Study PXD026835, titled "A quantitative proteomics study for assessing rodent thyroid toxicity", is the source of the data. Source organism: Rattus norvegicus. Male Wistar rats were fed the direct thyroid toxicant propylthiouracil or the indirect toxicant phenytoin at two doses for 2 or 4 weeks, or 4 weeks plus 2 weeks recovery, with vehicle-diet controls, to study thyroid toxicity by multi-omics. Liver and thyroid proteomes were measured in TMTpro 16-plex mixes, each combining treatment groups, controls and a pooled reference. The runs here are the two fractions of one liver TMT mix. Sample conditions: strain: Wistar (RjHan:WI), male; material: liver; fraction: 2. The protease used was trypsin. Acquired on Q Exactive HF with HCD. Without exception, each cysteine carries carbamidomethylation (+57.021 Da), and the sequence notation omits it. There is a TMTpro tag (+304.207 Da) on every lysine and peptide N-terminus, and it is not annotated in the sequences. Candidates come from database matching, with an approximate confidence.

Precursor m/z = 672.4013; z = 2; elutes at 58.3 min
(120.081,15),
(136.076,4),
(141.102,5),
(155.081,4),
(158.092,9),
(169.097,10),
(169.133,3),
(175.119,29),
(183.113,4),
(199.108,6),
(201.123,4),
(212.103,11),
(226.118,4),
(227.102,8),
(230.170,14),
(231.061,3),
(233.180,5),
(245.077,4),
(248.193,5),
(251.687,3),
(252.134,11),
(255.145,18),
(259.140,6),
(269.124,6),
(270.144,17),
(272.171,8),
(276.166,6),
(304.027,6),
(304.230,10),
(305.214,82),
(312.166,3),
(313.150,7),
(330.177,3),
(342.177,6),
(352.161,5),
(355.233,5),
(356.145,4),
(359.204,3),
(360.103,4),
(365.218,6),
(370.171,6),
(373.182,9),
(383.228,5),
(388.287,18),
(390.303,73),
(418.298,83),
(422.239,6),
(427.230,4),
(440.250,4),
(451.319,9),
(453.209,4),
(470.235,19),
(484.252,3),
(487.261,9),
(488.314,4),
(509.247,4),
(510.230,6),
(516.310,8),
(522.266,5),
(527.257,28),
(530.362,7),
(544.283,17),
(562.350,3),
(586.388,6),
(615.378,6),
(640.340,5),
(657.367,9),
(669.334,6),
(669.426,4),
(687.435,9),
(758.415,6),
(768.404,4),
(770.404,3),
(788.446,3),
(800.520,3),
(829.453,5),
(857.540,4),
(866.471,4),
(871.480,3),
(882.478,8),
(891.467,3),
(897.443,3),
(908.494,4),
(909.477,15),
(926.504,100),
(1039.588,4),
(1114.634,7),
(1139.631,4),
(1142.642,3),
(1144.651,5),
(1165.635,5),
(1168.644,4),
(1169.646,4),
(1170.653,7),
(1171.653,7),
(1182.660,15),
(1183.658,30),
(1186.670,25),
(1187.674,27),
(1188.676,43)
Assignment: IPATLGPNTR (confidence 99%)
Monoisotopic mass: 1342.7893 Da
Precursor error: -1.0 ppm
Share of listed intensity explained: 57%
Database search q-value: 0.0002
Residues the ladder does not order: P7-N8
Labelled peaks:
int(PA-CO) 141.102
int(GP) 155.081
y1-NH3 158.092
int(PA) 169.097
y1 175.119
int(PN) 212.103
int(PAT-H2O) 252.134
y2-NH3 259.140
int(GPN) 269.124
int(PAT) 270.144
y2 276.166
intact tag 305.214
int(PNT) 313.150
int(GPNT) 370.171
y3-NH3 373.182
int(PATL) 383.228
a1 390.303
b1 418.298
int(PATLG) 440.250
y4-NH3 470.235
y4 487.261
y5-NH3 527.257
y5 544.283
b3 586.388
y6-NH3 640.340
y6 657.367
b4-H2O 669.426
b4 687.435
y7 758.415
b5 800.520
y8 829.453
b6 857.540
y9-H2O 908.494
y9-NH3 909.477
y9 926.504